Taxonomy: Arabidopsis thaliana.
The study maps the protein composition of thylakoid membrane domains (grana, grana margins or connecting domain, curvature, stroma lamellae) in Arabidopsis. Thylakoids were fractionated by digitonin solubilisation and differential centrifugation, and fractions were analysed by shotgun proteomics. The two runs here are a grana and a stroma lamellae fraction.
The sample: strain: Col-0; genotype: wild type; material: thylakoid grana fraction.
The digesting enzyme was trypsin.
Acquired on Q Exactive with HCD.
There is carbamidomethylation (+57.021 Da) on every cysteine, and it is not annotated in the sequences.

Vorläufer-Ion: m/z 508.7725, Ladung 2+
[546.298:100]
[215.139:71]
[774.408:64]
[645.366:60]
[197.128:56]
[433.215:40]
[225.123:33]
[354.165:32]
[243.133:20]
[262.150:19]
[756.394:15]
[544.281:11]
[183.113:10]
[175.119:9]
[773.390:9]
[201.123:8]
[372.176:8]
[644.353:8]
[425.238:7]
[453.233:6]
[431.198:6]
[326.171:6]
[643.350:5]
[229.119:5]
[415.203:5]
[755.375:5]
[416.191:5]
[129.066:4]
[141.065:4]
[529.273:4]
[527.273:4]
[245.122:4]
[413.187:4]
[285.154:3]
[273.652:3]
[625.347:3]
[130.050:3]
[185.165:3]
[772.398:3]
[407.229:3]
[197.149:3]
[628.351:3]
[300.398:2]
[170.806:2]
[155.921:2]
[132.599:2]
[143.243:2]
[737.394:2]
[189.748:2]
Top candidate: [Formyl]-TIEDLRNK
Probability: 30%
Alternatives: T[Formyl]IEDLRNK (20%)
Observed mass: 1015.530 Da
Assigned peaks (first sequence): 215.139 a2+, 774.408 y6+, 645.366 y5+, 225.123 b2-H2O+, 354.165 b3-H2O+, 243.133 b2+, 756.394 b6+, 201.123 int(DL-CO), 372.176 b3+, 229.119 int(DL), 130.050 b1+